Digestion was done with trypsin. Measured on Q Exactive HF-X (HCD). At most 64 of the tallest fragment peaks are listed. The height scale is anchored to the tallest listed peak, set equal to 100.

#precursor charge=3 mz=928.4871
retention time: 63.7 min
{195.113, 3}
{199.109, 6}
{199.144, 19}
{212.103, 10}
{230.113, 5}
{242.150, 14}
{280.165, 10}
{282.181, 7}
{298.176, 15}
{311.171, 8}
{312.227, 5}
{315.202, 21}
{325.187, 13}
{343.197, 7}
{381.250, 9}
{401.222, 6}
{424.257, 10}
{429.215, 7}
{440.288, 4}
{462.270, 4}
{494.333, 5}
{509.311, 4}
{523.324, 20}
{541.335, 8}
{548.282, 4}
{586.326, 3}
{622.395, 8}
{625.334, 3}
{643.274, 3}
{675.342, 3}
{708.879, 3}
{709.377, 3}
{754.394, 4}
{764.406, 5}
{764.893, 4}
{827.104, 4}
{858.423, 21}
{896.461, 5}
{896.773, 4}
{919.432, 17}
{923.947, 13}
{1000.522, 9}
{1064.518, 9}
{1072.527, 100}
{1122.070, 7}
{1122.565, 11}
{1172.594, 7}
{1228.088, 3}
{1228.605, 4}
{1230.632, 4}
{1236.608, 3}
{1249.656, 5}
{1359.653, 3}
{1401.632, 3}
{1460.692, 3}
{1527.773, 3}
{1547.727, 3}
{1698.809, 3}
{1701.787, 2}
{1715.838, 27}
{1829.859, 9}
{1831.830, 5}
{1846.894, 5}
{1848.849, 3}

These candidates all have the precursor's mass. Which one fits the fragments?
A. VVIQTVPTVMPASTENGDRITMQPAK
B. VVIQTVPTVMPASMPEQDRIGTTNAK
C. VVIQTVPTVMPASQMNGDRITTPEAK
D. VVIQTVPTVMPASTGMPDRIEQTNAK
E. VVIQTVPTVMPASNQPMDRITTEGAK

Best fit: A

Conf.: almost certain
Annotation: {"y3": 315.202, "y6": 675.342, "y11": 1230.632, "y12": 1359.653, "y13": 1460.692, "y14": 1547.727, "y16": 1715.838, "y16²⁺": 858.423, "y17": 1846.894, "y17²⁺": 923.947, "y20²⁺": 1072.527, "y21²⁺": 1122.070, "y22²⁺": 1172.594, "y23²⁺": 1236.608, "b2": 199.144, "b3": 312.227, "b4": 440.288, "b5": 541.335, "y3-NH3": 298.176, "y16-NH3": 1698.809, "y17-NH3": 1829.859, "y23-NH3²⁺": 1228.088, "b5-H2O": 523.324, "b6-H2O": 622.395, "int. PT": 199.109, "int. QT-H2O": 212.103, "int. QT": 230.113, "int. IQ": 242.150, "int. IQT-H2O": 325.187, "int. IQT": 343.197, "int. PTVM": 429.215, "y21²⁺ isotope": 1122.565}